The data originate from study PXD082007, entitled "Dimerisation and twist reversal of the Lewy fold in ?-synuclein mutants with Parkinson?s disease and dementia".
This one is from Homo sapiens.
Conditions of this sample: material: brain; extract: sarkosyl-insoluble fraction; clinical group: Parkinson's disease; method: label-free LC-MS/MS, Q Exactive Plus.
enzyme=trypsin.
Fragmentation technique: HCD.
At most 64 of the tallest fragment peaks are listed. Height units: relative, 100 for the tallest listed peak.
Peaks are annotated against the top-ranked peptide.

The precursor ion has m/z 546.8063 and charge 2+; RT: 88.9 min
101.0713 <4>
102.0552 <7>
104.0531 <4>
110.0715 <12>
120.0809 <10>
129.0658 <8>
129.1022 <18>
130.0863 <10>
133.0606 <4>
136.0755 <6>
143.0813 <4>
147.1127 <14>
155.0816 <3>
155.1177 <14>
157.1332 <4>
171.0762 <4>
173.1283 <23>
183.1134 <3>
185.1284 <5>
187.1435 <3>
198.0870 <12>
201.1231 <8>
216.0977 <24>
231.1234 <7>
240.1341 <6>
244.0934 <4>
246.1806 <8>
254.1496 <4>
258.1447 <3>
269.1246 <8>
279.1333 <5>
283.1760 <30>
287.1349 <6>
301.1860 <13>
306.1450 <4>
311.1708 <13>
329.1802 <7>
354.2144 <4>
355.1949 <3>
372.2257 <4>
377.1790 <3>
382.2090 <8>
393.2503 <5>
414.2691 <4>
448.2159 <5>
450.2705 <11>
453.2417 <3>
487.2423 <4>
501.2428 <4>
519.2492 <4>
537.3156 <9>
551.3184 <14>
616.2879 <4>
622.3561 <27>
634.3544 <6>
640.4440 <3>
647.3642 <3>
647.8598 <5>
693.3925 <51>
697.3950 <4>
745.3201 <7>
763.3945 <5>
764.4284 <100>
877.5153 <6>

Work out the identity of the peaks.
{"y1 +K": 147.11, "y2 +V": 246.18, "y3 +F": 393.25, "y4 +G": 450.27, "y5 +T": 551.32, "y6 +A": 622.36, "y7 +A": 693.39, "y8 +A": 764.43, "y9 +I": 877.52, "b2 +AG": 129.07, "b3 +S": 216.10, "b4 +I": 329.18, "y1-H2O": 129.10, "y1-NH3": 130.09, "b3-H2O": 198.09, "b4-H2O": 311.17, "b5-H2O": 382.21, "b6-H2O": 453.24, "a2": 101.07, "a4": 301.19, "int(AA)": 143.08, "int(IA-CO)": 157.13, "int(SI-CO)": 173.13, "int(SI-H2O)": 183.11, "int(IA)": 185.13, "int(SI)": 201.12, "int(GSI-H2O)": 240.13, "int(GSI)": 258.14, "int(TGF)": 306.15, "int(ATGF)": 377.18, "imm. F": 120.08}

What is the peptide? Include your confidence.
AGSIAAATGFVK
Estimated confidence: very high

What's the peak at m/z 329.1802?
Peak at m/z 329.1802, assigned b4: the first 4 residues (AGSI), charge 1+.

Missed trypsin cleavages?
No missed sites.

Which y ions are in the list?
y1, y2, y3, y4, y5, y6, y7, y8 and y9.

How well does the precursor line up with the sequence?
Referenced to the computed m/z of 546.8060, the error is +0.5 ppm.